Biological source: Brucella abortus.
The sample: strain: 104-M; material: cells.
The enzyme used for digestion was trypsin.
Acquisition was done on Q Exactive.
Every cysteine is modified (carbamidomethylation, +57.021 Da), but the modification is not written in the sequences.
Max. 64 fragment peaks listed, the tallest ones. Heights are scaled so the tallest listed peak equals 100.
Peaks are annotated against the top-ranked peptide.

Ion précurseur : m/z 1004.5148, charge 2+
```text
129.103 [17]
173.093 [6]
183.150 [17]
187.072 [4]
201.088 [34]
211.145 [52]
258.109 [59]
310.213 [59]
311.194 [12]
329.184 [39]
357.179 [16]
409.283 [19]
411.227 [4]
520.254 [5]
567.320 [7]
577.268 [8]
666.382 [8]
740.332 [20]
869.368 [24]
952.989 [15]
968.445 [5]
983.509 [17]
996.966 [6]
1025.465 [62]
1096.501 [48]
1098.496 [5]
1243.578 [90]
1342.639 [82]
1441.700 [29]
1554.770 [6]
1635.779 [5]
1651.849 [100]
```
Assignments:
1651.849	y16
1243.578	y12
1342.639	y13
1025.465	y10
258.109	b3
310.213	internal-VPL
211.145	internal-PL
1096.501	y11
329.184	a4
201.088	b2
1441.700	y14
869.368	y8
740.332	y7
409.283	internal-VPLV
183.150	internal-PL-CO
357.179	b4
666.382	b7
577.268	y6
567.320	b6
1554.770	y15
173.093	a2
968.445	y9
520.254	y5
187.072	internal-EG
Best candidate: AEGVPLVVFAGVEYGNGSSR [0.99]
PTMs: none; Mass error: +4.4 ppm; Intensity explained: 91%; Precursor neutral mass: 2007.015 Da